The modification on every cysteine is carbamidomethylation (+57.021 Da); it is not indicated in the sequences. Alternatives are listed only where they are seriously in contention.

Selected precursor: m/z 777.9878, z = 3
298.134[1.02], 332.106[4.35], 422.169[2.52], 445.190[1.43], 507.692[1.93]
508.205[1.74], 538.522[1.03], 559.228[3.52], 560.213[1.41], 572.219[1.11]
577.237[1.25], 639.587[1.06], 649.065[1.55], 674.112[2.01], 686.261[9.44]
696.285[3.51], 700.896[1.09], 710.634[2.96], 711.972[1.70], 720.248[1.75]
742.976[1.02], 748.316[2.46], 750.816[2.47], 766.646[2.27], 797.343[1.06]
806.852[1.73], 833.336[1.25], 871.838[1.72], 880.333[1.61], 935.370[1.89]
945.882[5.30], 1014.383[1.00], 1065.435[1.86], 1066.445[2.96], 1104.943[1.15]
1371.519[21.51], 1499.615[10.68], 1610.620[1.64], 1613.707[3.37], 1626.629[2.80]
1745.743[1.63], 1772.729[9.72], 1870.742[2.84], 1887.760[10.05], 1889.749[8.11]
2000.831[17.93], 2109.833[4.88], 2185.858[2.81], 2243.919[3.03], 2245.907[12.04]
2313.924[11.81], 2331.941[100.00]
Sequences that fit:
1. SDELDCLKPMEGCTHHCDK | 0.99
Modified residues: only the fixed ones; Chemical formula: C92H146N28O35S4; Calculated mass: 2330.9388 Da; Explained intensity: 73%; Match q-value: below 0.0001; Source protein: Low-density lipoprotein receptor-related protein 8-like (LOC115164782, A0A673XLA5); Residues: 256-274; Measured neutral mass: 2330.942 Da
Annotated peaks:
332.11  b3
422.17  y3
445.19  b4
507.69  y8++
559.23  y4
560.21  b5
572.22  y9++
686.26  y11++
696.29  y5
710.63  y17+++
720.25  b6
797.34  y6
806.85  y13++
833.34  b7
935.37  y15-H2O++
1014.38  y8
1065.44  y17++
1371.52  y11
1499.62  y12
1772.73  y14
1870.74  y15-NH3
1887.76  y15
2000.83  y16
2185.86  b18
2331.94  parent

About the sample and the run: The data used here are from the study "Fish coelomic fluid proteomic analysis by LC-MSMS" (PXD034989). Proteolysis was carried out with trypsin. MS/MS acquired on timsTOF Pro.